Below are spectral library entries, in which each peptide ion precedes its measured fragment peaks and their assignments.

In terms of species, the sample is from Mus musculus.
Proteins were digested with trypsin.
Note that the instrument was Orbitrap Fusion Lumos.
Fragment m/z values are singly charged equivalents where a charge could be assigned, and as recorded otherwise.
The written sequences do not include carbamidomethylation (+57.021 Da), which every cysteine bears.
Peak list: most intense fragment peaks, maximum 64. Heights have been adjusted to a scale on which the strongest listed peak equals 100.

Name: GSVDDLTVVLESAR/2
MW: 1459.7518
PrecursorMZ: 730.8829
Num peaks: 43
130.086 5
136.075 5
143.118 5
144.559 4
147.112 4
159.092 9
159.112 5 int. SV-CO
168.974 4
175.119 16 y1+
176.397 5
178.053 6
178.262 18
185.164 6
187.107 5 int. SV
187.145 5 int. LT-CO
200.139 7
201.122 6 int. TV
212.102 5
215.138 6 int. LT
222.818 6
226.120 9 b3-H2O+
262.152 5
315.204 8
330.128 7 int. VDD
333.191 11 y3+
359.156 10 b4+
374.217 6
462.230 14 y4+
553.225 6
575.316 31 y5+
674.383 60 y6+
677.862 11
695.875 14
703.886 9
763.491 8
769.377 6 b8-H2O+
773.451 50 y7+
779.374 7
874.499 100 y8+
987.579 28 y9+
1087.591 6
1102.608 29 y10+
1217.641 51 y11+
Probability: 99%

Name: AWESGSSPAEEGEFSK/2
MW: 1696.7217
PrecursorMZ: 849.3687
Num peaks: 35
147.112 6 y1+
159.092 8 immonium W
160.043 10
175.119 6
178.053 29
182.939 5
187.086 30
192.729 4
195.385 4
199.071 5
210.025 15
230.129 37 a2+
234.145 10 y2+
258.124 61 b2+
290.188 5
293.456 6
387.164 16 b3+
478.266 26
567.274 18 y5+
696.320 13 y6+
785.368 29
805.448 7
825.367 9 y7+
831.383 5
896.396 7 y8+
993.451 100 y9+
1080.491 26 y10+
1167.516 20 y11+
1224.545 26 y12+
1276.562 5
1311.568 70 y13+
1422.607 8 y14-H2O+
1440.609 33 y14+
1441.591 11
1455.815 7
Probability: 99%